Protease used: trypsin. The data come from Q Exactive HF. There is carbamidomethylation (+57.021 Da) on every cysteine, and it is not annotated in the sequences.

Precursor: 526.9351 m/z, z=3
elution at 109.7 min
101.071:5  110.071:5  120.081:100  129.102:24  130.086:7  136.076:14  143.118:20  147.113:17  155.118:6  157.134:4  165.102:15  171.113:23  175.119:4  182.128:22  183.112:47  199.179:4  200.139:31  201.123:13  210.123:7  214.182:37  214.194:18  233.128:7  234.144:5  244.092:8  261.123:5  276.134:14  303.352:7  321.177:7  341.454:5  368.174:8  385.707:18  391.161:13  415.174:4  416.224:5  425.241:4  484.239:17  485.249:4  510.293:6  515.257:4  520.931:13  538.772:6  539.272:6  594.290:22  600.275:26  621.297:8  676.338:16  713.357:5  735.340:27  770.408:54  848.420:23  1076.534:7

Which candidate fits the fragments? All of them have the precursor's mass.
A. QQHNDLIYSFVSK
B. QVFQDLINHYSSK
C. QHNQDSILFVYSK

(B)
b and y ion matches: 2 for A, 11 for B and 2 for C.

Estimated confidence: 0.99
Assignments: 147.11 -> y1 +K; 234.14 -> y2 +S; 321.18 -> y3 +S; 484.24 -> y4 +Y; 621.30 -> y5 +H; 735.34 -> y6 +N; 368.17 -> y6++; 848.42 -> y7 +I; 1076.53 -> y9 +DL; 538.77 -> y9++; 676.34 -> y11++ +FQ; 129.10 -> y1-H2O; 130.09 -> y1-NH3; 594.29 -> y10-NH3++; 210.12 -> b2-H2O; 485.25 -> b4-H2O; 600.28 -> b5-H2O; 713.36 -> b6-H2O; 539.27 -> b9-H2O++; 101.07 -> a1; 200.14 -> a2; 520.93 -> precursor-H2O+++; 244.09 -> internal QD; 276.13 -> internal FQ; 391.16 -> internal FQD; 415.17 -> internal NHY; 110.07 -> imm(H); 120.08 -> imm(F); 136.08 -> imm(Y)